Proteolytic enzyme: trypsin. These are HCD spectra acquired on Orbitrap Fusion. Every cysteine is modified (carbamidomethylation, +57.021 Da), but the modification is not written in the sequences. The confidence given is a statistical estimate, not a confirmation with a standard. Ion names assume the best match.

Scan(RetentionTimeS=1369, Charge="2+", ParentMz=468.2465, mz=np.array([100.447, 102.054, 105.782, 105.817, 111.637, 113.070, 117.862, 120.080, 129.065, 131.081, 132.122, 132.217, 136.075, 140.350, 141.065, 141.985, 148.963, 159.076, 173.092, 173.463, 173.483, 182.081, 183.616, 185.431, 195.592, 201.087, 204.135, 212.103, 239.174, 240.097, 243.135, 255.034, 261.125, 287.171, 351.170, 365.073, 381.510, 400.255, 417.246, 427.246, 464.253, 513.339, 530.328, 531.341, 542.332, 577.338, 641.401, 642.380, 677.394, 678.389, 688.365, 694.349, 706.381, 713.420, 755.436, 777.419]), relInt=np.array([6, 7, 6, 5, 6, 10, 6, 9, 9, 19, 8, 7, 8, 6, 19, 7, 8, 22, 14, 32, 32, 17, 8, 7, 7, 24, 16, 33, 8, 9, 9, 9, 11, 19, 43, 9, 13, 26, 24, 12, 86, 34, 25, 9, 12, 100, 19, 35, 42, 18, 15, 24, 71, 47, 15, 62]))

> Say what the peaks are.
{"204.135": "y2", "351.170": "y3", "464.253": "y4", "577.338": "y5", "706.381": "y6", "777.419": "y7", "159.076": "b2", "287.171": "y3-CH4SO", "400.255": "y4-CH4SO", "513.339": "y5-CH4SO", "642.380": "y6-CH4SO", "688.365": "y6-H2O", "713.420": "y7-CH4SO", "141.065": "b2-H2O", "212.103": "b3-H2O", "131.081": "a2", "173.092": "int. TA", "201.087": "int. AE", "243.135": "int. EI", "261.125": "int. LM[Oxidation]", "102.054": "immonium E"}

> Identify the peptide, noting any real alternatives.
GTAEILM[Oxidation]GK [confident, 99%]